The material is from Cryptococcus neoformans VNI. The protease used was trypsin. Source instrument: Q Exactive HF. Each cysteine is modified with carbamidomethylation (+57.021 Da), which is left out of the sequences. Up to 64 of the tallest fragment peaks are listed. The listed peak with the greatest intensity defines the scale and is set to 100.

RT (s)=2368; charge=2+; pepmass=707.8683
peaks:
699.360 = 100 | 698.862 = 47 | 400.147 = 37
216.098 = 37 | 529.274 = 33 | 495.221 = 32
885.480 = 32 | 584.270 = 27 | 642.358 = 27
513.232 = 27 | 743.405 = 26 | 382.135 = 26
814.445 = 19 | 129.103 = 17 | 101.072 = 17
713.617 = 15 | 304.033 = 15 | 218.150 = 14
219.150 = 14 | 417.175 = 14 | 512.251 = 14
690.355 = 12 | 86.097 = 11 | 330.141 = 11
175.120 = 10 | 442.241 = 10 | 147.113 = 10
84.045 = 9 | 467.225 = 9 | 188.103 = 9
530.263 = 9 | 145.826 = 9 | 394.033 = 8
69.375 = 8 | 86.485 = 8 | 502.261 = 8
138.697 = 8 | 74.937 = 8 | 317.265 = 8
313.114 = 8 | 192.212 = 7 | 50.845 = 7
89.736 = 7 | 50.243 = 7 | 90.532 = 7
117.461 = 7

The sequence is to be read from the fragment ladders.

The precursor, m/z 707.8683 with charge state 2+, has neutral mass 1413.722 Da.

Start at 19.018 (water plus a proton) and follow the y series from the C-terminus:
y1 147.113: +128.095 = K
y2 218.150: +71.037 = A
y4 442.241: +224.091 = a gap consistent with H + S
y5 529.274: +87.033 = S
y6 642.358: +113.084 = L/I
y7 743.405: +101.047 = T
y8 814.445: +71.040 = A
y9 885.480: +71.035 = A
The last y ion falls 529.25 short of MH+, which corresponds to residues not identified by this step

The b series goes from the N-terminus, and its starting value is a proton (1.007):
b2 216.098: +215.091 = a gap consistent with N + T, or Q + S
b3 330.141: +114.043 = N
b4 417.175: +87.034 = S
b5 530.263: +113.088 = L/I

From these steps alone: [gap 215.091]NSLAATLS[gap 224.091]AK. Leu and Ile weigh the same, so both are written L.

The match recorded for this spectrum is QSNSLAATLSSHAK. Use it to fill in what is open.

- QS: calculated 215.091, observed 215.091
- SH: calculated 224.091, observed 224.091
The peptide's calculated mass is 1413.721 Da.

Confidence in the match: very high, 99%
Fragment annotation:
147.113: y(1)
218.150: y(2)
442.241: y(4)
529.274: y(5)
642.358: y(6)
743.405: y(7)
814.445: y(8)
885.480: y(9)
216.098: b(2)
330.141: b(3)
417.175: b(4)
530.263: b(5)
129.103: y(1)-H2O
313.114: b(3)-NH3
400.147: b(4)-NH3
512.251: b(5)-H2O
513.232: b(5)-NH3
584.270: b(6)-NH3
101.072: a(1)
188.103: a(2)
502.261: a(5)
698.862: precursor-H2O++
699.360: precursor-NH3++
84.045: immonium Q-NH3
86.097: immonium L/I